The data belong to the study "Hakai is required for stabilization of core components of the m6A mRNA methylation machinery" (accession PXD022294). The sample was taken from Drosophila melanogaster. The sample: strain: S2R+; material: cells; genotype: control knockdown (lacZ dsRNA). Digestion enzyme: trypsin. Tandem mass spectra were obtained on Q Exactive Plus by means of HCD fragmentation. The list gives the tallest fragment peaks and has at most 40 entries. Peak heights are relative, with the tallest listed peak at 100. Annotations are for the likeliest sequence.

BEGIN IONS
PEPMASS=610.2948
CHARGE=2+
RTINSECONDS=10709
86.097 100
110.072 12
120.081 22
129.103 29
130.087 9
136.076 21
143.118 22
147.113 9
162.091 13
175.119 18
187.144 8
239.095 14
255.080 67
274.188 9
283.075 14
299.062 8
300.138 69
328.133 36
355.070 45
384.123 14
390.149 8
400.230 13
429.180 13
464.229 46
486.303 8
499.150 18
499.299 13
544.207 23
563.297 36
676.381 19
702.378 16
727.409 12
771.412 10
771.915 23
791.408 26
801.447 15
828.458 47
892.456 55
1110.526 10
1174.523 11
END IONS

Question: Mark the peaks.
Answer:
175.119: y1
464.229: y4
563.297: y5
676.381: y6
791.408: y7
892.456: y8
328.133: b2
429.180: b3
544.207: b4
400.230: y4-CH4SO
499.299: y5-CH4SO
727.409: y7-CH4SO
828.458: y8-CH4SO
300.138: a2
86.097: imm L/I

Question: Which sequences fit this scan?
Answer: C[Nethylmaleimide]VTDLVAM[Oxidation]AR, probability 0.99

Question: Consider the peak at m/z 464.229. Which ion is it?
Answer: m/z 464.229 corresponds to y4, i.e. the last 4 residues (AMAR), charge 1+.

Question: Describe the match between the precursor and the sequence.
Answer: Error +1.1 ppm vs. calculated m/z 610.2941.